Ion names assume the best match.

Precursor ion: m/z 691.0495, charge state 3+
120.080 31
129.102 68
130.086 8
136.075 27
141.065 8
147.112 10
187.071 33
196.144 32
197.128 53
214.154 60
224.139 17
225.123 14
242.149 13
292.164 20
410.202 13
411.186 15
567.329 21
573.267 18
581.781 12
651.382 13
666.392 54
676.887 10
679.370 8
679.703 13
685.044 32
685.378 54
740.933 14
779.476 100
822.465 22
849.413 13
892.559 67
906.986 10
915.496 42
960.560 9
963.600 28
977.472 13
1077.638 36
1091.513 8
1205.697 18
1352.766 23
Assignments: 120.080 is immonium F; 129.102 is y1-H2O; 130.086 is y1-NH3; 136.075 is immonium Y; 147.112 is y1; 187.071 is int(GE); 214.154 is a2; 224.139 is b2-H2O; 225.123 is b2-NH3; 242.149 is b2; 292.164 is int(YK); 410.202 is b4-H2O; 411.186 is b4-NH3; 567.329 is y4; 573.267 is b5-H2O; 581.781 is b10-NH3(2+); 666.392 is y5; 676.887 is y11(2+); 685.044 is p-H2O(3+); 685.378 is p-NH3(3+); 740.933 is y12(2+); 779.476 is y6; 822.465 is y13(2+); 849.413 is b7-NH3; 892.559 is y7; 906.986 is y15-NH3(2+); 915.496 is y15(2+); 963.600 is y8; 977.472 is b8-NH3; 1077.638 is y9; 1091.513 is b9-NH3; 1205.697 is y10; 1352.766 is y11
ID: QLGEYKFQNALLVRYTK (99%)
PTMs: none
Share of listed intensity explained: 87%
From protein: Albumin (ALB, P02768)
Taxon: Homo sapiens
Measured neutral mass: 2070.127 Da

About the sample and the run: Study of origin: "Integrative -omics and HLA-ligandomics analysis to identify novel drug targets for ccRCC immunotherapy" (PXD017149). Origin (species): Homo sapiens. HLA class I (W6/32) and class II (Tü39, L243) peptide complexes immunoaffinity purified from tissue; peptides analysed by reversed-phase nanoLC-MS/MS on LTQ Orbitrap, five technical replicates per sample; Proteome Discoverer search, unspecific cleavage, 5% FDR. Sample details: material: tumor tissue; clinical group: clear cell renal cell carcinoma; extract: HLA class II peptides (Tü39 and L243 immunoprecipitation). The peptides were analyzed without enzymatic digestion. For these measurements the instrument was LTQ Orbitrap and fragmentation was done by HCD.